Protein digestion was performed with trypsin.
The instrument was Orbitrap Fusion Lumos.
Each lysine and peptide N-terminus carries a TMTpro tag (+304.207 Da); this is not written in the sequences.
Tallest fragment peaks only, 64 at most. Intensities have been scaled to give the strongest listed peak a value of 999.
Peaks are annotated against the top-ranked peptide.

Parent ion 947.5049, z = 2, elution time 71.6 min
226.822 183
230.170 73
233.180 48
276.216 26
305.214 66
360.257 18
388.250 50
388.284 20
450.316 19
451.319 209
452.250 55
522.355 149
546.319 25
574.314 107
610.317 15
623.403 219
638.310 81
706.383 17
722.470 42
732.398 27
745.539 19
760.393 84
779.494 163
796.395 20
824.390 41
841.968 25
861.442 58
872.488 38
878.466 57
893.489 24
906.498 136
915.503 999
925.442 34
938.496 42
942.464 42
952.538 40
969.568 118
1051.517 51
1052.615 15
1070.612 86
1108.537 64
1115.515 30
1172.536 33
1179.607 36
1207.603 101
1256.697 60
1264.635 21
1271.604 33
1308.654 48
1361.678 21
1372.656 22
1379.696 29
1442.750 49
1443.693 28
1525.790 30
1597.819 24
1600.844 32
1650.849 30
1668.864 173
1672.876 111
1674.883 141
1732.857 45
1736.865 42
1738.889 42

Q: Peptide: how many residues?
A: Peptide length = 11 residues.

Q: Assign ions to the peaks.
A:
y1 451.319
y2 522.355
y3 623.403
y4 722.470
y5 779.494
y6 969.568
y7 1070.612
y8 1256.697
y10 1442.750
b1 452.250
b3 638.310
b4 824.390
b5 925.442
b6 1115.515
b7 1172.536
b8 1271.604
b9 1372.656
b10 1443.693
y6-NH3 952.538
y7-H2O 1052.615
b3-CH4SO 574.314
b4-CH4SO 760.393
b5-CH4SO 861.442
b6-CH4SO 1051.517
b7-CH4SO 1108.537
b8-CH4SO 1207.603
b9-CH4SO 1308.654
b10-CH4SO 1379.696
a3 610.317
a4 796.395
precursor-CH4SO²⁺ 915.503
precursor-H2O²⁺ 938.496
intact tag 305.214

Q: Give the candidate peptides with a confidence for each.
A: M[+15.9949]GEWTW[+3.9949]GVTAK
P(correct): 90%

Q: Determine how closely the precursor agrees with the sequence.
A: The calculated m/z comes out at 947.5049, for an error of 0.0 ppm.

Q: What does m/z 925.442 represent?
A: For m/z 925.442, the assignment is b5: the first 5 residues (MGEWT), charge 1+.

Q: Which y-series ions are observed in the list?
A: y1, y2, y3, y4, y5, y6, y7, y8 and y10.

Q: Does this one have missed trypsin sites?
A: There are none.